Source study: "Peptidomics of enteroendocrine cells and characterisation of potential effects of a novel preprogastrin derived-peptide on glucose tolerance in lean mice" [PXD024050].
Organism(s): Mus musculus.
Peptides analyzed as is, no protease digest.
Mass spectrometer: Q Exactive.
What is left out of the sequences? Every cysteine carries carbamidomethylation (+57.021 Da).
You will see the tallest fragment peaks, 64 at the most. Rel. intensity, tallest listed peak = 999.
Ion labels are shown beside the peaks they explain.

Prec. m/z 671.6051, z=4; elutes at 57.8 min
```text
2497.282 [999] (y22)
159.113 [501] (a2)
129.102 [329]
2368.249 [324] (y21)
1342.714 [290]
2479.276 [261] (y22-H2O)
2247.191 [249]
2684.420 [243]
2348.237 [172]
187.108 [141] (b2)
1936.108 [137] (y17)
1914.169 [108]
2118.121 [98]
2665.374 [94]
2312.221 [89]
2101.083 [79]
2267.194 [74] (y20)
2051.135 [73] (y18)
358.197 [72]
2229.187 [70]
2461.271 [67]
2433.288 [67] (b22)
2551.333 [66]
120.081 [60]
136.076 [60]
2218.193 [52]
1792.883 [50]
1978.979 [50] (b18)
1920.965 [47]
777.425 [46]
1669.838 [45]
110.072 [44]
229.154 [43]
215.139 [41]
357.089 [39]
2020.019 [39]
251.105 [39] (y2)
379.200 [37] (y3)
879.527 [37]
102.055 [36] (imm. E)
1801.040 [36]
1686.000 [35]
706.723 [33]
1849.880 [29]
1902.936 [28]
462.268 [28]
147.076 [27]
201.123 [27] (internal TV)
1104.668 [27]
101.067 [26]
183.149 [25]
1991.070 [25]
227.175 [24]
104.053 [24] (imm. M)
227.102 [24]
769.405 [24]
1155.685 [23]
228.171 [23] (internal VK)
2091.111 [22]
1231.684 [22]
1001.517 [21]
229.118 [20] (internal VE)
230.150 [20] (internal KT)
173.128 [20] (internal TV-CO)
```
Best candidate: SVETTDDGTTRRTETTVKKVVKTM (confidence 90%)
Mods: none
Elemental formula: C110H195N33O42S
Monoisotopic mass: 2682.3858 Da
Error: +2.0 ppm
Explained intensity: 48%
Measured neutral mass: 2682.391 Da